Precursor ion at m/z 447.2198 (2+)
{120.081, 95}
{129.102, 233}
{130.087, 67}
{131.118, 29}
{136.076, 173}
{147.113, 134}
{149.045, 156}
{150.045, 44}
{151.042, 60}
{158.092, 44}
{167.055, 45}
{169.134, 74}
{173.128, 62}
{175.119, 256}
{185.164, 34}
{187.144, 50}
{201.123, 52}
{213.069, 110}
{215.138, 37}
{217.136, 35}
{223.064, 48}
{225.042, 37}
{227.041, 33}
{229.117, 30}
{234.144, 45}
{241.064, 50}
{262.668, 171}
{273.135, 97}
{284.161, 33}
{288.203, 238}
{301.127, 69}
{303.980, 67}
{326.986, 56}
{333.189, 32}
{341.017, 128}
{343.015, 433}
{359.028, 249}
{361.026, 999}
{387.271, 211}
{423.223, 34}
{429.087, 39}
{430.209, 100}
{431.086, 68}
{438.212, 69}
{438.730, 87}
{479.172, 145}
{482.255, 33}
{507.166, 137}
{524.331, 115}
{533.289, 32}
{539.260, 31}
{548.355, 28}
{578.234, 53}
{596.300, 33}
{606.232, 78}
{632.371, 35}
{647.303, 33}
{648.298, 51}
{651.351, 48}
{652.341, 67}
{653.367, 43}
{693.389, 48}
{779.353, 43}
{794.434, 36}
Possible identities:
1. C[Pyro-carbamidomethyl]PEHVLR (75%)
2. something else (25%)
Annotation: 158.092 [y1-NH3], 175.119 [y1], 213.069 [a2], 241.064 [b2], 262.668 [y4(2+)], 288.203 [y2], 387.271 [y3], 438.212 [precursor-H2O(2+)], 479.172 [a4], 507.166 [b4], 524.331 [y4], 606.232 [b5], 653.367 [y5]

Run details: Biological source: Homo sapiens. Experimental condition: strain: RD cell line; EV-A71 strain H; material: cells; medium: DMEM with 2% FBS; treatment: EV-A71 infection + vehicle (PBS); dose: MOI 0.01; time: 24 h. Digest: trypsin. Mass spectrometer: Q Exactive HF. Fragmentation method: HCD.